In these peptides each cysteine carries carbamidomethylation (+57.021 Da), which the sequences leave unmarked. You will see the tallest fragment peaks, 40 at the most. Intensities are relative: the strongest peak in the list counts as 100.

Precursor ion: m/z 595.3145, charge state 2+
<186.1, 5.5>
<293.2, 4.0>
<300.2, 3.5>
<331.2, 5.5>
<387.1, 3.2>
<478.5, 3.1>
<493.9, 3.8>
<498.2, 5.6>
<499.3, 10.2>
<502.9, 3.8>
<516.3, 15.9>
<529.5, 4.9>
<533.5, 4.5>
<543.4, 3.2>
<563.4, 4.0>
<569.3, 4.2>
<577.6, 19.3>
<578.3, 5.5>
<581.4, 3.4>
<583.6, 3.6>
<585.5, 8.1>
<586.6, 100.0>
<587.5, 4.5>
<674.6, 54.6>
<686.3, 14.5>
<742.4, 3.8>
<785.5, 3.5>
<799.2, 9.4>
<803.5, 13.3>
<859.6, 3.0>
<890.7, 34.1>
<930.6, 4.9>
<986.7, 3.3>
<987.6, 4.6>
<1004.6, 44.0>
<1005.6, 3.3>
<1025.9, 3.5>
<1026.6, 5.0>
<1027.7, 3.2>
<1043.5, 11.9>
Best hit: NANSEPVFAIK (confidence 99%)
Modified residues: none
Theoretical neutral mass: 1188.6139 Da
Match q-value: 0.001
Precursor neutral mass: 1188.614 Da
Termini: one end was not made by the enzyme
Fragment annotation: 586.6 p-18^2+ | 674.6 y6 | 1004.6 y9 | 890.7 y8 | 577.6 y5 | 516.3 b5 | 803.5 y7 | 1043.5 b10 | 499.3 b5-17 | 585.5 a6 | 498.2 b5-18 | 331.2 y3 | 186.1 b2 | 1026.6 b10-17 | 930.6 b9 | 987.6 y9-17 | 502.9 y9^2+ | 785.5 y7-18 | 300.2 b3 | 986.7 y9-18 | 1005.6 y9 isotope | 387.1 b4 | 1027.7 b10-17 isotope | 478.5 y4 | 859.6 b8

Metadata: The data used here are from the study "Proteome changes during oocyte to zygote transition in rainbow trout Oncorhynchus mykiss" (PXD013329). The material is from Oncorhynchus mykiss. Digestion enzyme: trypsin. Acquisition details: instrument LTQ Orbitrap Elite, fragmentation CID. Fragment masses are of low resolution, good to about 0.5 m/z.